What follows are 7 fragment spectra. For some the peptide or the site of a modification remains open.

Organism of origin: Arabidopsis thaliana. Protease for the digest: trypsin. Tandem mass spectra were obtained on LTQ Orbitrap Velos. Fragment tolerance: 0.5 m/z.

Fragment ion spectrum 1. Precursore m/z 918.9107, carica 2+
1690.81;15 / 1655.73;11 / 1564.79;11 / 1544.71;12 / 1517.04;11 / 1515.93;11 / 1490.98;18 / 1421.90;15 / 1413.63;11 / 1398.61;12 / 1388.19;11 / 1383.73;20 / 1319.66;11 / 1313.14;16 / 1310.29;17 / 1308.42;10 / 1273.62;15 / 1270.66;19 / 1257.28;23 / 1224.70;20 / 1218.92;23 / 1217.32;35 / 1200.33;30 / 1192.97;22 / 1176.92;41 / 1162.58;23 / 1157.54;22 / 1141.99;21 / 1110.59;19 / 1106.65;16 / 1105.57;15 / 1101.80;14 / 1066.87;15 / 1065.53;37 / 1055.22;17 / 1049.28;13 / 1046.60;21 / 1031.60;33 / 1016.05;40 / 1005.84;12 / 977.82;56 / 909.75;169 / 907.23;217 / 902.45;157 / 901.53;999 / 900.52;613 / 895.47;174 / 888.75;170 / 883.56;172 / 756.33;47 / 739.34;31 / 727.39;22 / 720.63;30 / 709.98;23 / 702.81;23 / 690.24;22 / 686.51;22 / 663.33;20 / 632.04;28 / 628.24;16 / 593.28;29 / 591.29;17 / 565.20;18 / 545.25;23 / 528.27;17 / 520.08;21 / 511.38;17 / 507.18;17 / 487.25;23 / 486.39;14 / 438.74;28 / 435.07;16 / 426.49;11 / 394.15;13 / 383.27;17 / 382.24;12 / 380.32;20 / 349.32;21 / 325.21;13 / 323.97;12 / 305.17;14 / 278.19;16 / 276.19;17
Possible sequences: none found

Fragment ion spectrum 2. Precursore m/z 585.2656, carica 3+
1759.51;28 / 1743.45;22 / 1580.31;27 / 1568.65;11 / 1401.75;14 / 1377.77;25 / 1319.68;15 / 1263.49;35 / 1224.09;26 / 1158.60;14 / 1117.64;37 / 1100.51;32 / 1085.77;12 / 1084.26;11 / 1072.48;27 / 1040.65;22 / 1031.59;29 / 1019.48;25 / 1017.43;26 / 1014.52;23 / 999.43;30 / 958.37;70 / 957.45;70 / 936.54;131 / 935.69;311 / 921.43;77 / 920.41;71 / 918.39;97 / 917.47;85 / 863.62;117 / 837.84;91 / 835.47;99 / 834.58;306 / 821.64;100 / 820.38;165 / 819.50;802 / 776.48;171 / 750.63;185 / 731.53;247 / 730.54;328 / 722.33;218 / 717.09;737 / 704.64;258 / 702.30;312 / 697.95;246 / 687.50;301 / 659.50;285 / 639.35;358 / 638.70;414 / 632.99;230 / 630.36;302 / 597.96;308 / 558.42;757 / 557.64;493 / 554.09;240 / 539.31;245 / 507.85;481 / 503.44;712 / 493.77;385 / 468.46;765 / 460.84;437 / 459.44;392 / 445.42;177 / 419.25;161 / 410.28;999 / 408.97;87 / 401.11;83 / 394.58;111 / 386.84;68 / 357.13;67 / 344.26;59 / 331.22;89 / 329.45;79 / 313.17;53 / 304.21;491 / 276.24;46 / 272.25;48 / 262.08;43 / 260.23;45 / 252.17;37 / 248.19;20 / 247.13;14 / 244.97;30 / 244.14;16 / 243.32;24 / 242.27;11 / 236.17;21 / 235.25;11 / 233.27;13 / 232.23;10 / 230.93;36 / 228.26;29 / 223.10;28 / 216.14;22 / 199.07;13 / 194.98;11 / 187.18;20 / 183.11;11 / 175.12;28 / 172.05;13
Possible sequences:
- RDGSVDGFTPM(+15.99)GVDER (confidence 99%)
PTMs: oxidation on M11
Monoisotopic mass: 1752.7737 Da
Stretches of unproven order: R1-D2, S4-D6, M11-V13
Fragment assignments: 175.12 y1 | 272.25 b2 | 304.21 y2 | 329.45 b3 | 344.26 b7(2+) | 408.97 b8-H2O(2+) | 410.28 y7(2+) | 419.25 y3 | 459.44 b9-H2O(2+) | 460.84 y8(2+) | 468.46 b9(2+) | 507.85 b10-H2O(2+) | 554.09 y10-H2O(2+) | 558.42 y5-NH3 | 630.36 b6 | 659.50 b13-H2O(2+) or a7 | 687.50 b7 | 704.64 y13-H2O(2+) or y6-H2O | 717.09 b14-H2O(2+) | 722.33 y6 | 819.50 y7 | 820.38 y7 M+1 | 834.58 b8 | 835.47 b8 M+1 | 917.47 b9-H2O | 920.41 y8 | 935.69 b9 | 936.54 b9 M+1 | 1014.52 b10-H2O

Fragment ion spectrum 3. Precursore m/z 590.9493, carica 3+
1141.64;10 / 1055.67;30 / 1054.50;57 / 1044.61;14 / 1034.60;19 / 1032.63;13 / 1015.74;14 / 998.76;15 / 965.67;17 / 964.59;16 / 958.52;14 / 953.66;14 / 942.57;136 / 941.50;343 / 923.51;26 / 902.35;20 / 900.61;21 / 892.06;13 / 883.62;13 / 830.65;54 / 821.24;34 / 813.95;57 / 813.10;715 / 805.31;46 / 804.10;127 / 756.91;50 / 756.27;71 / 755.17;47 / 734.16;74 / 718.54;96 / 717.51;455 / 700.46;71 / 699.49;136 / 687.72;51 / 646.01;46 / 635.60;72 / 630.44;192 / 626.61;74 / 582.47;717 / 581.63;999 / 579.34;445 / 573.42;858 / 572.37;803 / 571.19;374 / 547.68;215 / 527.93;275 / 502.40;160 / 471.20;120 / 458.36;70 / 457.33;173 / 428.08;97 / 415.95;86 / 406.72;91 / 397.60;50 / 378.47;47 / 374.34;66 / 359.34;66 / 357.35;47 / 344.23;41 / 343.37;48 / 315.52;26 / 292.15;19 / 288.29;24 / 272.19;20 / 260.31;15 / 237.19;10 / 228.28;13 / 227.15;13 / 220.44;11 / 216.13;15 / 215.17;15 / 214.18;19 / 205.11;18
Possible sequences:
- DASLYGFGENSQANGIK (confidence 70%)
Fragment assignments: 471.20 b9(2+) | 502.40 y5 | 527.93 b10(2+) | 571.19 b11(2+) | 579.34 a6 | 630.44 y6 | 635.60 b12(2+) | 699.49 y7-H2O | 717.51 y7 | 718.54 y7 M+1 | 804.10 b16-H2O(2+) | 813.10 b16(2+) | 1054.50 b10 | 1055.67 b10 M+1

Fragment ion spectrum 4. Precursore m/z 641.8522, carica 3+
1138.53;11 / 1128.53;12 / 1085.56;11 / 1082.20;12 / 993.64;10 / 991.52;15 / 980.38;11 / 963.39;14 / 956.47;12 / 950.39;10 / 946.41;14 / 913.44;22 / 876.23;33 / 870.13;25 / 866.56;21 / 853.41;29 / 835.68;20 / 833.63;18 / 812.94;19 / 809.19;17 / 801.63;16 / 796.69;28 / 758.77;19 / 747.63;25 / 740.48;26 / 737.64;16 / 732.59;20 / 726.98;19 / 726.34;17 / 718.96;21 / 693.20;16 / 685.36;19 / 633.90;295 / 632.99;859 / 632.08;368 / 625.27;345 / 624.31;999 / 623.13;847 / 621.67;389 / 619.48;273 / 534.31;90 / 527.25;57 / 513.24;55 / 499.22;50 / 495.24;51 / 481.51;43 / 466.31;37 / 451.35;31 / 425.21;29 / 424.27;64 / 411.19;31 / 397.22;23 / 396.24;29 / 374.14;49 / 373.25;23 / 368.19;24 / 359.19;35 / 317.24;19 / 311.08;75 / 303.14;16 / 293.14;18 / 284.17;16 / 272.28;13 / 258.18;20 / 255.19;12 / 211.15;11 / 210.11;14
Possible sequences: none found

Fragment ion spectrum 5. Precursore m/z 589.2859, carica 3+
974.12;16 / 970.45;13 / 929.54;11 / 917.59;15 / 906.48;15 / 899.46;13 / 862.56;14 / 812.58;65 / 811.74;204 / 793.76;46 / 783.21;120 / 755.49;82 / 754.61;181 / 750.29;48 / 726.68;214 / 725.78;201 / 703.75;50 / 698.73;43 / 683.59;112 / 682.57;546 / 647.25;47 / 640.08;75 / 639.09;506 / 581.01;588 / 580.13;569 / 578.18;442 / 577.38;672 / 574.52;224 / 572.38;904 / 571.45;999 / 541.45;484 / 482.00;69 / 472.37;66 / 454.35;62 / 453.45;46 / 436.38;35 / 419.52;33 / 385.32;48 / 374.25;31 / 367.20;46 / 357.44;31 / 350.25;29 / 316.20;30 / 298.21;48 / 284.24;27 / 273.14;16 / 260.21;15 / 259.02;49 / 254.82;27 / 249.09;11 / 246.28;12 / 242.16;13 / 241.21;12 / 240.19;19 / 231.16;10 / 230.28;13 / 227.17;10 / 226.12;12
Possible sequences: none found

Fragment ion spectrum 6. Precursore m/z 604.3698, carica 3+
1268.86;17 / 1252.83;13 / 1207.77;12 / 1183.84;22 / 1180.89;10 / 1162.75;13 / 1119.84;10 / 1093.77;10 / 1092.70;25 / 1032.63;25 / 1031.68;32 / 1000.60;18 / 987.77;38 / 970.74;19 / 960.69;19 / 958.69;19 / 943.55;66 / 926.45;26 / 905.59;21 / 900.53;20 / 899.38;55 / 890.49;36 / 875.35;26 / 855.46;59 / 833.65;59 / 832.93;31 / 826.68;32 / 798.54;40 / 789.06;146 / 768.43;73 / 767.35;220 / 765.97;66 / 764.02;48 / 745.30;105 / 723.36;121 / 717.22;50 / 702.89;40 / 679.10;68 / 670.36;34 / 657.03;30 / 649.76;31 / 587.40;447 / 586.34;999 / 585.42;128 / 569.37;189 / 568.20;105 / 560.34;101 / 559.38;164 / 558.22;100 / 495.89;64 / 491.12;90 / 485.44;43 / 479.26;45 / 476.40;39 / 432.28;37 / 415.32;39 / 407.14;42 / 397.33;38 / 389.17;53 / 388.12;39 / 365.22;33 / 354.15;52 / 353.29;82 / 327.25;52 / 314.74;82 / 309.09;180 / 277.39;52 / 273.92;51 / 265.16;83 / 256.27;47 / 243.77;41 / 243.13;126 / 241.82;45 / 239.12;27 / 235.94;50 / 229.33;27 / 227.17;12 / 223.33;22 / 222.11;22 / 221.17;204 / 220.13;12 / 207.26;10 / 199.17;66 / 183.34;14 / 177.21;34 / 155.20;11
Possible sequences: not identified

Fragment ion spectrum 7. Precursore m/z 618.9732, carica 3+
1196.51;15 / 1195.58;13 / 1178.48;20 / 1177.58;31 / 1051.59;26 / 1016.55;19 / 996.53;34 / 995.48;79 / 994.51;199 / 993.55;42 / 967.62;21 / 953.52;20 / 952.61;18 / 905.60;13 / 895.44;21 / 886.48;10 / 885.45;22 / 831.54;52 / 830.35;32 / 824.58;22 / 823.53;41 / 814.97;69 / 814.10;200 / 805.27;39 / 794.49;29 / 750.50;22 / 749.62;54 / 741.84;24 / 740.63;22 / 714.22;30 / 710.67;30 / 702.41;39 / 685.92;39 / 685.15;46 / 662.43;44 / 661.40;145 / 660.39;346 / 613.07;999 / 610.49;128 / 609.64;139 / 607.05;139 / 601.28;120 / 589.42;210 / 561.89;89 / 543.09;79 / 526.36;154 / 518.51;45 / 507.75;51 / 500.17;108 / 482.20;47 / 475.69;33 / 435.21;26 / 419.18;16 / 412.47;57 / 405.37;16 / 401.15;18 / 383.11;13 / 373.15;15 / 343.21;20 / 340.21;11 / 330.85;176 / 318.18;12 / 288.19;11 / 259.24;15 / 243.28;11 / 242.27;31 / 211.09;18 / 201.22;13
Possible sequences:
- EVEEC(+57.02)KKEYPGAFIR (confidence 95%)
PTMs: carbamidomethylation on C5
Monoisotopic mass: 1853.8982 Da
Stretches of unproven order: E1-V2, C5-E8, P10-A12, F13-R15
Fragment assignments: 330.85 y6(2+) | 412.47 y7(2+) | 435.21 y3 | 500.17 y12(3+) | 507.75 b8-H2O(2+) | 589.42 b9-H2O(2+) | 613.07 prec-H2O(3+) | 660.39 y6 | 661.40 y6 M+1 | 685.15 y11(2+) | 749.62 y12(2+) | 814.10 y13(2+) | 823.53 y7 | 824.58 y7 M+1 | 885.45 b7-H2O | 886.48 b7-H2O M+1 | 1177.58 b9-H2O | 1178.48 b9-H2O M+1